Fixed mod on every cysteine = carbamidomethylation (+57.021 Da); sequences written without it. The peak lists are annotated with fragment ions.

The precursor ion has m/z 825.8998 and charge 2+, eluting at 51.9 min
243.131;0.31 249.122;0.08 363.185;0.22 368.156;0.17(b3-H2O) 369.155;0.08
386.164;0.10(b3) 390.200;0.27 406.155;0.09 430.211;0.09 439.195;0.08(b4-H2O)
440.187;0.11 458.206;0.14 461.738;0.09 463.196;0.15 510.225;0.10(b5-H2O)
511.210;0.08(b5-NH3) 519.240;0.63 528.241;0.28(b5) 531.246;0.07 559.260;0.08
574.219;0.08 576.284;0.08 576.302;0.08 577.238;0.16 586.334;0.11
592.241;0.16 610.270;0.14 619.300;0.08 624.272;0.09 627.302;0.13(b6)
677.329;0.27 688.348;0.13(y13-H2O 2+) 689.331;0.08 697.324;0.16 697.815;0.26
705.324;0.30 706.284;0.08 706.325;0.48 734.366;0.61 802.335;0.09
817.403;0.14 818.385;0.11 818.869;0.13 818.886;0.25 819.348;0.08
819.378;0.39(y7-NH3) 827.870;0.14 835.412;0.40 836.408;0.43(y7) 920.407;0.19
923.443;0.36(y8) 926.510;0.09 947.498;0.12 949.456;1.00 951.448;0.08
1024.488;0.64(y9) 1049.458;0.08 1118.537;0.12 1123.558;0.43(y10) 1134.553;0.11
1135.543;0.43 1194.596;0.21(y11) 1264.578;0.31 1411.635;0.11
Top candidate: EQQAAVTSSIMQAMR
Reliability: strong
Modifications: none | Molecular formula: C66H115N21O24S2 | Calculated mass: 1649.7865 Da | Precursor mass error: -0.9 ppm | Explained intensity: 27% | Bond coverage: 6 of 14 | Species: Homo sapiens | Precursor neutral mass: 1649.785 Da | Order not fixed by the main ion series: E1-Q3, S9-R15

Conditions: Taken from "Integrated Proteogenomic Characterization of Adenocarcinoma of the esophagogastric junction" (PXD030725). organism=Homo sapiens. The sample: material: esophagogastric junction tissue. The protease used was trypsin. Data acquired on autoflex.